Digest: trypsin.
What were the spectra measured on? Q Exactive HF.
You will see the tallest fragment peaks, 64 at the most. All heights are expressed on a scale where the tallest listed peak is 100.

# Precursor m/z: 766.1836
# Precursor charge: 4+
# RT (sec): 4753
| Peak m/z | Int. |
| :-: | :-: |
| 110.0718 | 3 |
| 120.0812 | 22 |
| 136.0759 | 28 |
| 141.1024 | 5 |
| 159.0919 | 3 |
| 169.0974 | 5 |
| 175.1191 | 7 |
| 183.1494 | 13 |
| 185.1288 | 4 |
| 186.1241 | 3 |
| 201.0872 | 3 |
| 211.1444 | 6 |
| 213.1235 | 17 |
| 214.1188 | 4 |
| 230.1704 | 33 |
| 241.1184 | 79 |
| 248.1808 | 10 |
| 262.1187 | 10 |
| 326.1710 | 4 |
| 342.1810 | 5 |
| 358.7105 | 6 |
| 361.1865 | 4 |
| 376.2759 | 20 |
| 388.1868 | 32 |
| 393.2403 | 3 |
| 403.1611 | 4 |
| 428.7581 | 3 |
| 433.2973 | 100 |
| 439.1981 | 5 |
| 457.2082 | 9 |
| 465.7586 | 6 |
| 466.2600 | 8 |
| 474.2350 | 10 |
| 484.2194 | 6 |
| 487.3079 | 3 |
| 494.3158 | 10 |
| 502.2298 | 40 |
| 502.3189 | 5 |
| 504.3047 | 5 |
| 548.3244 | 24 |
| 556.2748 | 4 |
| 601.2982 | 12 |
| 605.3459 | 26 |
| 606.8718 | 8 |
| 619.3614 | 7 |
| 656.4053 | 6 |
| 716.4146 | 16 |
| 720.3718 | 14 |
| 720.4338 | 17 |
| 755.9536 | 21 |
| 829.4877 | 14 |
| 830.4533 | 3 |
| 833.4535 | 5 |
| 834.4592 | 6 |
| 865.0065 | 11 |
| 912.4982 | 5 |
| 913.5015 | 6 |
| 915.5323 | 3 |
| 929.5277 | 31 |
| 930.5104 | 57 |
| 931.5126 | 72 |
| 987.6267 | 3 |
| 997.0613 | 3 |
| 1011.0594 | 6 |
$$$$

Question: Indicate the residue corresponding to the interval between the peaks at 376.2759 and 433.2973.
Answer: The separation is 57.0214, consistent with glycine (G) at residue mass 57.0215.

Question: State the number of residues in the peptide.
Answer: 22 residues in total.

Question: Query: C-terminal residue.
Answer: Lysine (K).

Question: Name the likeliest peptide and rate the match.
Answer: [TMT6plex]-SALEK[TMT6plex]PQVQAFAEYLVNPANGK[TMT6plex] (good, 90%)

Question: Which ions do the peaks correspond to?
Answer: immonium F (120.08) | immonium Y (136.08) | cleaved tag (230.17) | y(1) (376.28) | y(2) (433.30) | b(5)++ (494.32) | b(7)++ (606.87) | b(8)++ (656.41) | b(9)++ (720.43) | b(10)++ (755.95) | b(12)++ (865.01) | b(13)++ (929.53) | b(5) (987.63) | b(14)++ (1011.06)

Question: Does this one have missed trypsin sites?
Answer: None were missed.

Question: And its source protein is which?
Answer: Phosphate-binding protein (Synpcc7942_2444, Q31KE5), residues 271 to 292.

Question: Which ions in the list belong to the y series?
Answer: y1 and y2.

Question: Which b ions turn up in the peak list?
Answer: b5, b7, b8, b9, b10, b12, b13 and b14.